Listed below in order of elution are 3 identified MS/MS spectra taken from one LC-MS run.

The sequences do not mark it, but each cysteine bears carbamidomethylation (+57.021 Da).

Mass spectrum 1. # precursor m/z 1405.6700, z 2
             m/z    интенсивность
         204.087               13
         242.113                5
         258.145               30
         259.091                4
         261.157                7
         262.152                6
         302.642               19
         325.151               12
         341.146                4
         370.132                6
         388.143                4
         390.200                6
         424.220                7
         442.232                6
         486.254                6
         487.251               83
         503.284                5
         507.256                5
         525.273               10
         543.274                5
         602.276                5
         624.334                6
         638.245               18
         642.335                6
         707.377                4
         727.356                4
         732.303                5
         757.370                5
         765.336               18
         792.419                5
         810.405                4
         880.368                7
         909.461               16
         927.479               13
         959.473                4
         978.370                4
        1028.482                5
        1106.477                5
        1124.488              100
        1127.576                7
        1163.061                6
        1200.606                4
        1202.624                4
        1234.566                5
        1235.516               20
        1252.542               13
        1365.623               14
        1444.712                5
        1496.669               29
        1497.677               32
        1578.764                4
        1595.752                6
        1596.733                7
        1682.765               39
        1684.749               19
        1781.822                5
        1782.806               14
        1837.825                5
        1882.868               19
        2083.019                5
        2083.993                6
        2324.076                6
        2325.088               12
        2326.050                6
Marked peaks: y3 at 390.200, y4 at 487.251, y5 at 602.276, y6 at 765.336, y7 at 880.368, y9 at 1124.488, y10 at 1252.542, y11 at 1365.623, y12 at 1496.669, y13 at 1595.752, y14 at 1682.765, y15 at 1781.822, y16 at 1882.868, y18 at 2083.019, y21 at 2324.076, b3 at 258.145, b5 at 486.254, b8 at 727.356, b10 at 927.479, b12 at 1127.576, b15 at 1444.712, y9-H2O at 1106.477, y10-NH3 at 1235.516, b9-H2O at 810.405, b10-H2O at 909.461, PGS internal at 242.113, PNE internal at 341.146, PGSTVT internal at 543.274, PFDYD internal at 638.245, y12 isotope at 1497.677, y21 isotope at 2325.088
Putative peptide: SGIIDPGSTVTVSVMLQPFDYDPNEK isolated at M+1 (0.90)
Bond coverage: 16 of 25 | Protein: Vesicle-associated membrane protein-associated protein A (VAPA, Q9P0L0) | Measured neutral mass: 2809.325 Da (M+1 peak) | Order not fixed by the main ion series: S1-I3, I4-D5, P6-S8, T9-V10, P18-F19, N24-K26

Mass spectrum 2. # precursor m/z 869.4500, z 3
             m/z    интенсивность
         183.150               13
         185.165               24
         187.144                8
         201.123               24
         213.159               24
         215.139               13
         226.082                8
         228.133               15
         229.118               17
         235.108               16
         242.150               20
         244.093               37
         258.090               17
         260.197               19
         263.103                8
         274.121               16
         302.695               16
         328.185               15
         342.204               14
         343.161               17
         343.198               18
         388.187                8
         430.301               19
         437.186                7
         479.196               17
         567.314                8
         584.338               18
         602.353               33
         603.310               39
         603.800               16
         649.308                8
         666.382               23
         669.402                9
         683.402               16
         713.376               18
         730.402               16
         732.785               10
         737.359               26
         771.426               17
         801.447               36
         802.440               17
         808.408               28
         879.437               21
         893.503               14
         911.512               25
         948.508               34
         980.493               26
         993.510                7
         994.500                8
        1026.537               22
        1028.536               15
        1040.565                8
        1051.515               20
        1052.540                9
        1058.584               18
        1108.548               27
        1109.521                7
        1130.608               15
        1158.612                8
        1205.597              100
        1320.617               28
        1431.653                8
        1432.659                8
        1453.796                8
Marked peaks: y2 at 260.197, y3^2 at 187.144, y4 at 430.301, y6 at 602.353, y7 at 730.402, y8 at 801.447, y9 at 948.508, y10 at 1108.548, y11 at 1205.597, y11^2 at 603.310, y12 at 1320.617, b2 at 242.150, b3 at 343.198, b5 at 584.338, b6 at 683.402, b8 at 911.512, b9 at 1058.584, y7-NH3 at 713.376, y13-NH3 at 1431.653, b5-NH3 at 567.314, b6-NH3 at 666.382, b8-H2O at 893.503, b9-H2O at 1040.565, VL-CO internal at 185.165, LD-CO internal at 201.123, VL internal at 213.159, LT internal at 215.139, QV internal at 228.133, LD internal at 229.118, DF-CO internal at 235.108, QD internal at 244.093, PC internal at 258.090, DF internal at 263.103, VLD internal at 328.185, VQD internal at 343.161, y13-NH3 isotope at 1432.659
Putative peptide: QLTLQVLDFVQDPCFAQGDGLIK isolated at M+1 (0.90)
Bond coverage: 16 of 22 | Protein: 26S proteasome non-ATPase regulatory subunit 13 (PSMD13, Q9UNM6) | Measured neutral mass: 2605.328 Da (M+1 peak) | Order not fixed by the main ion series: Q1-L2, L4-Q5, L7-D8, V10-Q11, G18-D19, I22-K23

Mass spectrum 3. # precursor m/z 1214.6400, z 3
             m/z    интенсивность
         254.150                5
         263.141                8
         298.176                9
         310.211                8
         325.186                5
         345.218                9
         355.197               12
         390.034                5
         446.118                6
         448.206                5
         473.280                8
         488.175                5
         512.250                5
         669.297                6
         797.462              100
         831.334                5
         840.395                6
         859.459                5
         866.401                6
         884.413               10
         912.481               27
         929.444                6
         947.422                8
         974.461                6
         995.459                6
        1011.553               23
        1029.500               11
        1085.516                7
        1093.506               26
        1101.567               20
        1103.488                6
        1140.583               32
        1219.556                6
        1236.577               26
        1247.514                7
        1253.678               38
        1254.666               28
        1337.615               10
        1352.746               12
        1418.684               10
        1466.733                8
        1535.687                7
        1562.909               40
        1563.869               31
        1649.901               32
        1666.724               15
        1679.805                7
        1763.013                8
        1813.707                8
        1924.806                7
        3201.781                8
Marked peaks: y3 at 345.218, y4 at 473.280, y7 at 797.462, y8 at 912.481, y9 at 1011.553, y10 at 1140.583, y11 at 1253.678, y12 at 1352.746, y14 at 1562.909, y15 at 1649.901, y16 at 1763.013, b15 at 1236.577, b16 at 1337.615, b12-H2O at 947.422, b17-H2O at 1418.684, LSP internal at 298.176, PLV internal at 310.211, PNI internal at 325.186
Putative peptide: GGYGGASGMGGITAVTVNQSLLSPLVLEVDPNIQAVR isolated at M+1 (0.85)
Bond coverage: 13 of 36 | Protein: Keratin, type II cytoskeletal 8 (KRT8, P05787) | Measured neutral mass: 3640.898 Da (M+1 peak) | Order not fixed by the main ion series: G1-V15, V17-L21, P24-L25, P31-I33, A35-R37

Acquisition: Sample from Homo sapiens. Sample conditions: strain: OVISE; material: cultured cells; genotype: ARID1A mutant with tet-inducible wild-type ARID1A; treatment: doxycycline (ARID1A induction); dose: 1 µg/ml; time: 96 h; medium: RPMI 1640 with 10% fetal calf serum. Fragmentation used: HCD.